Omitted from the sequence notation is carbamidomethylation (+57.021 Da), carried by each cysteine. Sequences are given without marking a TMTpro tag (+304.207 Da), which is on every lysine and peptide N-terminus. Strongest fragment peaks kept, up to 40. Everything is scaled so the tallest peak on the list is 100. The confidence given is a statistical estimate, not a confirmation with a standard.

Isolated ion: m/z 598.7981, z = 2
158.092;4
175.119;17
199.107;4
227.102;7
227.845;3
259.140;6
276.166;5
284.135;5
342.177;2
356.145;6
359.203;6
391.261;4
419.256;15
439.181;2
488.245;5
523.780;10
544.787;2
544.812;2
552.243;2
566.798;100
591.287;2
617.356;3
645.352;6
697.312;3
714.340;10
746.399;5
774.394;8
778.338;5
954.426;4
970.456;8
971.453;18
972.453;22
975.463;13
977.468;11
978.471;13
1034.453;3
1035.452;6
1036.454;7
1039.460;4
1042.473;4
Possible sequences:
* NPEEM(ox)TR (confidence 0.99)
PTMs: oxidation on M5
Elemental formula: C42[13C]7H82N12[15N]2O18S
Monoisotopic mass: 1195.5828 Da
From protein: Tubulin-specific chaperone D (TBCD, Q9BTW9)
Position in protein: 766-772
Taxon: Homo sapiens
Order not shown by the fragments: P2-E3
Peak assignments: {"158.092": "y1-NH3+", "175.119": "y1+", "259.140": "y2-NH3+", "276.166": "y2+", "356.145": "internal-PEE", "359.203": "y3-CH4SO+", "391.261": "a1+", "419.256": "b1+", "488.245": "y4-CH4SO+", "552.243": "y4+", "566.798": "precursor-CH4SO++", "617.356": "a3+", "645.352": "b3+", "714.340": "y6-CH4SO+", "746.399": "a4+", "774.394": "b4+", "778.338": "y6+"}

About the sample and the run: This sample is of Homo sapiens origin. Recorded for this sample: method: TMTpro 18-plex, Orbitrap HCD MS2. Protein digestion was performed with trypsin. Dissociation method: HCD.